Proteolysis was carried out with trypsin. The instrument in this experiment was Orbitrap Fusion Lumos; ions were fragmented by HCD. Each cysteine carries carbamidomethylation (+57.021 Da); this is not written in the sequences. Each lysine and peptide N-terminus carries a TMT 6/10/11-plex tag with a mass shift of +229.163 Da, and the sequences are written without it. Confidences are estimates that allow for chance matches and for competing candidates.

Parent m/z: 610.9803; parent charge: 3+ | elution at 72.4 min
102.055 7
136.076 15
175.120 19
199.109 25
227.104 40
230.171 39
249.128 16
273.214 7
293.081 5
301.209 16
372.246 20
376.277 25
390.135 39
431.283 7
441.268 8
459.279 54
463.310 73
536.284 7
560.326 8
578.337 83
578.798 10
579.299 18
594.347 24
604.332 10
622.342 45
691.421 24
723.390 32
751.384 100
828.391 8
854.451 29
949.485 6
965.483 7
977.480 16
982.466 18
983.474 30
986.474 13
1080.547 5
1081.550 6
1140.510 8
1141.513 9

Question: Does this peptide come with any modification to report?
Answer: Yes, specifically dioxidation on M8.

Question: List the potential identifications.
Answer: AASYEPEM[Dioxidation]IDSK
Estimated probability: 0.90

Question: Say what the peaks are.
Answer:
751.384: b5
578.337: y3
463.310: y2
459.279: b3
622.342: b4
227.104: EP internal
390.135: PEM[Dioxidation] internal
230.171: cleaved tag
723.390: a5
854.451: y5
376.277: y1
199.109: EP-CO internal
594.347: a4
691.421: y4
372.246: b2
301.209: b1
977.480: b7
136.076: immonium Y
604.332: b4-H2O
1141.513: b8 isotope
441.268: b3-H2O
1140.510: b8
560.326: y3-H2O
102.055: immonium E
273.214: a1
431.283: a3
965.483: y6-H2O
949.485: a7
1081.550: y7 isotope
1080.547: y7
293.081: EM[Dioxidation] internal

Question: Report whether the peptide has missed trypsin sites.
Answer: There are none.

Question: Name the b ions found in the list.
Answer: b1, b2, b3, b4, b5, b7 and b8.